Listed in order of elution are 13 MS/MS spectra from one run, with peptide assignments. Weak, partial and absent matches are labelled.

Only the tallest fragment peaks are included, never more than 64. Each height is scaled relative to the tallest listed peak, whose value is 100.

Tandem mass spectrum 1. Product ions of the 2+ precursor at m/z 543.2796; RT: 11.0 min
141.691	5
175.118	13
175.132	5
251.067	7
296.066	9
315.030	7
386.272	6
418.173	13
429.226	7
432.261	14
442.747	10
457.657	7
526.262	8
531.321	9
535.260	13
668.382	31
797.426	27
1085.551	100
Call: C(+57.02)KEHVVGTR (very high, 99%)
Fragment matches: 175.118 is y(1), 418.173 is b(3), 432.261 is y(4), 531.321 is y(5), 668.382 is y(6), 797.426 is y(7), 1085.551 is precursor

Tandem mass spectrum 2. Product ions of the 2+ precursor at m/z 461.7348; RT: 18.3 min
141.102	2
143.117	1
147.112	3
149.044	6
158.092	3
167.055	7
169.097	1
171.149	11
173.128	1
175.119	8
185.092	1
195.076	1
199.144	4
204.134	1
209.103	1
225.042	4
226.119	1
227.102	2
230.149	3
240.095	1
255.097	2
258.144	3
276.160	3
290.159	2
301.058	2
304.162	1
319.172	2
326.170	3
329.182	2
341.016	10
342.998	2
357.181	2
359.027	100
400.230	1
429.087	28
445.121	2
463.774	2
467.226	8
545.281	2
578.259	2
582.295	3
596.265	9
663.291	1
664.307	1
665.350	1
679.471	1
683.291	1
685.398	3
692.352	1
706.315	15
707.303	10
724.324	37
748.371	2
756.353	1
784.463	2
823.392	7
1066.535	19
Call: VVQEYER (very high, 99%)
Fragment matches: 158.092 is y(1)-NH3, 171.149 is a(2), 175.119 is y(1), 199.144 is b(2), 304.162 is y(2), 467.226 is y(3), 578.259 is y(4)-H2O, 596.265 is y(4), 706.315 is y(5)-H2O, 707.303 is y(5)-NH3, 724.324 is y(5), 823.392 is y(6)

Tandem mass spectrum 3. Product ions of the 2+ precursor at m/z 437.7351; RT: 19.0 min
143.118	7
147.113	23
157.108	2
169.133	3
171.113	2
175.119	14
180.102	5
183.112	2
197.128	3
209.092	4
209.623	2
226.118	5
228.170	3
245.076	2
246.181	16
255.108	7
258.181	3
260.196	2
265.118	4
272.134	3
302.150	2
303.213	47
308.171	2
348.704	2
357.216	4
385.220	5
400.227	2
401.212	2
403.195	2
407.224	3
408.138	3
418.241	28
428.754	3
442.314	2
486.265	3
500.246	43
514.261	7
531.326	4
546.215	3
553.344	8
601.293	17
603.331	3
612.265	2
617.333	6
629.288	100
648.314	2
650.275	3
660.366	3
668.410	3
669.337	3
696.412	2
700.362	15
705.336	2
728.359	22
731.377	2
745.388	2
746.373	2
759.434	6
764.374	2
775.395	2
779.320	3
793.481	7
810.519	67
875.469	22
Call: DRLDEVK (very high, 99%)
Fragment matches: 147.113 is y(1), 228.170 is y(2)-H2O, 245.076 is int DE, 246.181 is y(2), 255.108 is b(2)-NH3, 272.134 is b(2), 357.216 is y(3)-H2O, 385.220 is b(3), 500.246 is b(4), 514.261 is int RLDE, 601.293 is a(5), 603.331 is y(5), 612.265 is b(5)-NH3, 629.288 is b(5), 700.362 is a(6), 728.359 is b(6), 759.434 is y(6)

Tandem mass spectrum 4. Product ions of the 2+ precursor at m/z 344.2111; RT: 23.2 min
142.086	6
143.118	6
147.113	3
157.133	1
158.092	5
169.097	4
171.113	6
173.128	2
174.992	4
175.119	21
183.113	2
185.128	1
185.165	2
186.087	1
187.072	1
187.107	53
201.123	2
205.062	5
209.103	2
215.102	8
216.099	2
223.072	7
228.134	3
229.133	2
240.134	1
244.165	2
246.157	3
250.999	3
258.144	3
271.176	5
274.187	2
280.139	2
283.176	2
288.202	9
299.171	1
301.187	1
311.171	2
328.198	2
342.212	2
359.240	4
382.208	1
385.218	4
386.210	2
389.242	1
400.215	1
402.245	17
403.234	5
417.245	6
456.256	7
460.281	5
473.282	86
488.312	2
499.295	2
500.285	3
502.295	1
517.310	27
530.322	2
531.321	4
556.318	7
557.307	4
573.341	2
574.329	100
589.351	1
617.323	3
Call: LGGTLAR (very high, 99%)
Fragment matches: 143.118 is a(2), 157.133 is int LA-CO, 158.092 is y(1)-NH3, 171.113 is b(2), 175.119 is y(1), 185.128 is int LA, 216.099 is int GGT, 228.134 is b(3), 246.157 is y(2), 311.171 is b(4)-H2O, 342.212 is y(3)-NH3, 359.240 is y(3), 499.295 is y(5)-H2O, 500.285 is y(5)-NH3, 517.310 is y(5), 556.318 is y(6)-H2O, 557.307 is y(6)-NH3, 574.329 is y(6)

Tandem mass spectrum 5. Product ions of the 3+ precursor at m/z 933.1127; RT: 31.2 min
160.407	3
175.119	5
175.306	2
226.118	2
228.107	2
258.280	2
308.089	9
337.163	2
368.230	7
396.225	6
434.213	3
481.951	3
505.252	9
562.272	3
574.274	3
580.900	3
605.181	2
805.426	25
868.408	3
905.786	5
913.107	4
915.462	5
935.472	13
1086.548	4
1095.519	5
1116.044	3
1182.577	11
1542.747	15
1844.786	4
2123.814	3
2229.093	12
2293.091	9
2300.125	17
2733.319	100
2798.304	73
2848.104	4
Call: AGPAHAGHTAPM(+15.99)RPSYSAQEGLAGYQR (low, 60%)
Fragment matches: 175.119 is y(1), 226.118 is b(3), 434.213 is b(5), 505.252 is b(6), 562.272 is b(7), 1182.577 is y(22)(2+), 2229.093 is y(21)-CH4SO, 2293.091 is y(21), 2300.125 is y(22)-CH4SO

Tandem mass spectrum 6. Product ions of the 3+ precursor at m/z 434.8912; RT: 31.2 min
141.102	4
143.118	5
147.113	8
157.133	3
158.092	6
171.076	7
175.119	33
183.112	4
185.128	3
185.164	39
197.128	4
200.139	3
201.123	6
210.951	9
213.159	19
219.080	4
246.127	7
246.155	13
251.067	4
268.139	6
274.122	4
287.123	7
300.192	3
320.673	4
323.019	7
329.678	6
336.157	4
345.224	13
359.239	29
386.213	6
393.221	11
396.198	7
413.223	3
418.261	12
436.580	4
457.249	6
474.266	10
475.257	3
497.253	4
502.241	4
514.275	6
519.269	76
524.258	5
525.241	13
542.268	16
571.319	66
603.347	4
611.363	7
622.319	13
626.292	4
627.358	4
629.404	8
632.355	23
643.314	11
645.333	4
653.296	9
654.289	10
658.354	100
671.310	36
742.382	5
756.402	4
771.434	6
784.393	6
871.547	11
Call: QRQEELC(+57.02)LAR (very high, 99%)
Fragment matches: 158.092 is y(1)-NH3, 175.119 is y(1), 246.155 is y(2), 268.139 is b(2)-NH3, 336.157 is b(5)(2+), 359.239 is y(3), 396.198 is b(3)-NH3, 413.223 is b(3), 502.241 is y(4)-NH3, 514.275 is a(4), 519.269 is y(4), 524.258 is b(4)-H2O, 525.241 is b(4)-NH3, 542.268 is b(4), 632.355 is y(5), 643.314 is a(5), 653.296 is b(5)-H2O, 654.289 is b(5)-NH3, 671.310 is b(5), 756.402 is a(6), 784.393 is b(6)

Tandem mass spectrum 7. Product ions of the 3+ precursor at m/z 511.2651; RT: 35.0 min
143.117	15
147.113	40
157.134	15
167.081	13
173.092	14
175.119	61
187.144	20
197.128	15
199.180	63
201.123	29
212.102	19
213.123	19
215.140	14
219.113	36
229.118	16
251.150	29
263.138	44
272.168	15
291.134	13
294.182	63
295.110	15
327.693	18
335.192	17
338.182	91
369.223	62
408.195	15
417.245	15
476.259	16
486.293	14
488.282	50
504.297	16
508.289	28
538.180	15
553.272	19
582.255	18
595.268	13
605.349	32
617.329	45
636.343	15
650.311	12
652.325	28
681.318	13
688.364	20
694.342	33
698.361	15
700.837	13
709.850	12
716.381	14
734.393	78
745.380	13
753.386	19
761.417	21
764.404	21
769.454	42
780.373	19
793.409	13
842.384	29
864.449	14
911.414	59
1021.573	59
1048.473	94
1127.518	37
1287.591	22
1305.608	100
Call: IISGIHMQTSESTK (very high, 99%)
Fragment matches: 147.113 is y(1), 199.180 is a(2), 335.192 is y(3), 709.850 is y(13)(2+), 780.373 is y(7), 911.414 is y(8), 1048.473 is y(9), 1287.591 is y(12)-H2O, 1305.608 is y(12)

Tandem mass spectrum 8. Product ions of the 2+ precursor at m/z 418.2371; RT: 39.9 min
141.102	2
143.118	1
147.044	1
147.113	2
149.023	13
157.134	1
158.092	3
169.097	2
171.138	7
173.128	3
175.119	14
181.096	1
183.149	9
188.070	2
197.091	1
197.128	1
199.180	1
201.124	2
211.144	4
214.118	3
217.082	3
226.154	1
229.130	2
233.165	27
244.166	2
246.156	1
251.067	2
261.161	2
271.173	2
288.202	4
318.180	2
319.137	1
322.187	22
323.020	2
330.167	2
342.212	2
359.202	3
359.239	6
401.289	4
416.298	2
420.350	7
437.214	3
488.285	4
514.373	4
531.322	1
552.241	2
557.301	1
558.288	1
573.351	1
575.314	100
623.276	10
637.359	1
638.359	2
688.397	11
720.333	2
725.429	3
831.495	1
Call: FISELAR (very high, 99%)
Fragment matches: 158.092 is y(1)-NH3, 173.128 is int IS-CO, 175.119 is y(1), 201.124 is int IS, 217.082 is int SE, 229.130 is y(2)-NH3, 233.165 is a(2), 246.156 is y(2), 261.161 is b(2), 330.167 is int ISE, 342.212 is y(3)-NH3, 359.239 is y(3), 488.285 is y(4), 557.301 is y(5)-H2O, 558.288 is y(5)-NH3, 575.314 is y(5), 688.397 is y(6)

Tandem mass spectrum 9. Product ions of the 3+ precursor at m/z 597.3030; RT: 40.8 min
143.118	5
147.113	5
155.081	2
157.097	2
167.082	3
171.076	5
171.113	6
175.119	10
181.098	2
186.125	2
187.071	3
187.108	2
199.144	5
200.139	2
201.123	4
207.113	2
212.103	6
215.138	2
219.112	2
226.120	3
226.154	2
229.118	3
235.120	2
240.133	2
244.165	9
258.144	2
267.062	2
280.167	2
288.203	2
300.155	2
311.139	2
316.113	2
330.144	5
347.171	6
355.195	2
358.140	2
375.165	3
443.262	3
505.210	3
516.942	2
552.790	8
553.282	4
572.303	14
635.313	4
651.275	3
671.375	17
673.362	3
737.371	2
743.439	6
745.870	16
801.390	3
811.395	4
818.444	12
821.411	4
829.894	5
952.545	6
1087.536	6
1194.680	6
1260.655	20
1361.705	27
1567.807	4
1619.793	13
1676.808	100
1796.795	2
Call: IGEETGVIETSDRLDR (very high, 99%)
Fragment matches: 143.118 is a(2), 157.097 is int GV, 171.113 is b(2), 175.119 is y(1), 187.071 is int GE, 201.123 is int LD-CO, 229.118 is int LD, 240.133 is int TGV-H2O, 258.144 is int TGV, 280.167 is y(4)(2+), 300.155 is b(3), 316.113 is int GEE, 552.790 is y(9)(2+), 737.371 is y(13)-NH3(2+), 745.870 is y(13)(2+), 801.390 is y(14)-H2O(2+), 829.894 is y(15)-H2O(2+), 1087.536 is y(9)-NH3, 1260.655 is y(11), 1361.705 is y(12), 1619.793 is y(14), 1676.808 is y(15)

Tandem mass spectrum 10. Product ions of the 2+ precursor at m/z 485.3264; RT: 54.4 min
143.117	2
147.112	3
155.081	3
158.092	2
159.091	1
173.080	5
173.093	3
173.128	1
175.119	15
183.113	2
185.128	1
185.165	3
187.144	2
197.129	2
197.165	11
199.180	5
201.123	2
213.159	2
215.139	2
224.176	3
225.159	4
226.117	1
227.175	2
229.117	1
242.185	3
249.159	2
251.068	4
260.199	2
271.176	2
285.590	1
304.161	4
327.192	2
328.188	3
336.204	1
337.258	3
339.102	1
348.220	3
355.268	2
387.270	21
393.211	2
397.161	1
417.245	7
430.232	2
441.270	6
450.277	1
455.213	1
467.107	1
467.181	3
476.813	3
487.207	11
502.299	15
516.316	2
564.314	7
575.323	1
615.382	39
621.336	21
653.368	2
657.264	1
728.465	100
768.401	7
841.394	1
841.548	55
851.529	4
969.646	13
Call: KLIIDVIR (very high, 99%)
Fragment matches: 158.092 is y(1)-NH3, 175.119 is y(1), 185.165 is int VI-CO, 199.180 is int LI-CO, 201.123 is int ID-CO, 213.159 is int VI, 224.176 is b(2)-H2O, 225.159 is b(2)-NH3, 227.175 is int LI, 229.117 is int ID, 242.185 is b(2), 271.176 is y(2)-NH3, 328.188 is int IDV, 337.258 is b(3)-H2O, 355.268 is b(3), 387.270 is y(3), 441.270 is int IIDV, 476.813 is precursor-NH3(2+), 502.299 is y(4), 615.382 is y(5), 728.465 is y(6), 841.548 is y(7), 969.646 is precursor

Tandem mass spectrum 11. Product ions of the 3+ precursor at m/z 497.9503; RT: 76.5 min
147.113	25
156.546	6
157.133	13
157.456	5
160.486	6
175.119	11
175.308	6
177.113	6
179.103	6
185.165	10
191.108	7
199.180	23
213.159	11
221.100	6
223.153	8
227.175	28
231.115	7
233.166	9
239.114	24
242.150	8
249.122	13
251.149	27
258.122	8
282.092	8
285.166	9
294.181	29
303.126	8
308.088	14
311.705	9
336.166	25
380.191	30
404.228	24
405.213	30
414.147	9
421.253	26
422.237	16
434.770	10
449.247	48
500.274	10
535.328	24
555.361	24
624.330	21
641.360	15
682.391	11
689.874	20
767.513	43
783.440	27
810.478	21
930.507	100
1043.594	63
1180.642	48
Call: IPTHLFTFIQFK (very high, 99%)
Fragment matches: 147.113 is y(1), 223.153 is int HL-CO, 239.114 is int TH, 242.150 is int IQ, 249.122 is int FT, 251.149 is int HL, 294.181 is y(2), 336.166 is int PTH, 404.228 is y(3)-H2O, 405.213 is y(3)-NH3, 421.253 is a(4), 422.237 is y(3), 449.247 is b(4), 535.328 is y(4), 641.360 is y(10)(2+), 682.391 is y(5), 689.874 is y(11)(2+), 783.440 is y(6), 930.507 is y(7), 1043.594 is y(8), 1180.642 is y(9)

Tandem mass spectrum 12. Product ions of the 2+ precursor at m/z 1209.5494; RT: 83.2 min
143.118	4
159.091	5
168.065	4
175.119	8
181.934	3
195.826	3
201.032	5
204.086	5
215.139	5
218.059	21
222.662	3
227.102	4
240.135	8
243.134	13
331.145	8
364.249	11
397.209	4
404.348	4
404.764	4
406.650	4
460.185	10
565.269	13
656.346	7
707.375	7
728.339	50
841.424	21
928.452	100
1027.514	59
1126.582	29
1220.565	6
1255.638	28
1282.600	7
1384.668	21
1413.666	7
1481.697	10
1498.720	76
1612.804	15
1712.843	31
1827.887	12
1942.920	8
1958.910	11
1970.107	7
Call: GC(+57.02)IEMDTLNEEVVSLYNFER (very high, 99%)
Fragment matches: 175.119 is y(1), 215.139 is int TL, 218.059 is b(2), 243.134 is int IE, 331.145 is b(3), 460.185 is b(4), 565.269 is y(4), 728.339 is y(5), 841.424 is y(6), 928.452 is y(7), 1027.514 is y(8), 1126.582 is y(9), 1255.638 is y(10), 1384.668 is y(11), 1481.697 is y(12)-NH3, 1498.720 is y(12), 1712.843 is y(14), 1827.887 is y(15), 1958.910 is y(16)

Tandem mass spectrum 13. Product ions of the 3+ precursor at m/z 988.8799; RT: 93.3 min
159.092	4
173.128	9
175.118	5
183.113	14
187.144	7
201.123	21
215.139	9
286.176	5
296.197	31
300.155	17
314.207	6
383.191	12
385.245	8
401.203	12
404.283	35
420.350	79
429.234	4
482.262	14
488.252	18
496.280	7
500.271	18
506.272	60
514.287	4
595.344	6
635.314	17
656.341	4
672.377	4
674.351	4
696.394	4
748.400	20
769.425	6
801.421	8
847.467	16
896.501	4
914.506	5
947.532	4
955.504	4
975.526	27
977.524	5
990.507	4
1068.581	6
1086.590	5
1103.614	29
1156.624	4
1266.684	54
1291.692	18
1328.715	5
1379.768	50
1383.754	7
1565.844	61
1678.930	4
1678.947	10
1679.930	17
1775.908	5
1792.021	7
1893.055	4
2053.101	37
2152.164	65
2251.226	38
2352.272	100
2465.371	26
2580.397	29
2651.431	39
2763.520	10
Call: VTLADITVVC(+57.02)TLLWLYKQVLEPSFR (very high, 99%)
Fragment matches: 159.092 is W immonium, 173.128 is a(2), 175.118 is y(1), 183.113 is b(2)-H2O, 187.144 is int TL-CO, 201.123 is b(2), 215.139 is int TL, 286.176 is int TLA, 296.197 is b(3)-H2O, 300.155 is int LAD, 314.207 is b(3), 385.245 is b(4), 401.203 is int TLAD, 429.234 is int DITV, 482.262 is b(5)-H2O, 488.252 is int C(+57.02)TLL, 500.271 is b(5), 506.272 is y(4), 595.344 is b(6)-H2O, 635.314 is y(5), 696.394 is b(7)-H2O, 748.400 is y(6), 847.467 is y(7), 896.501 is y(14)(2+), 975.526 is y(8), 1086.590 is y(9)-NH3, 1103.614 is y(9), 1266.684 is y(10), 1379.768 is y(11), 1565.844 is y(12), 1678.930 is y(13), 1792.021 is y(14), 1893.055 is y(15), 2053.101 is y(16), 2152.164 is y(17), 2251.226 is y(18), 2352.272 is y(19), 2465.371 is y(20), 2580.397 is y(21), 2651.431 is y(22)

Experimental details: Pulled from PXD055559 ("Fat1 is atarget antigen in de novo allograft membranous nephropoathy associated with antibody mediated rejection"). The material is from Homo sapiens. Sample conditions: material: kidney allograft glomeruli (laser-microdissected, FFPE). The proteins were cleaved with trypsin. The mass spectrometer was Q Exactive.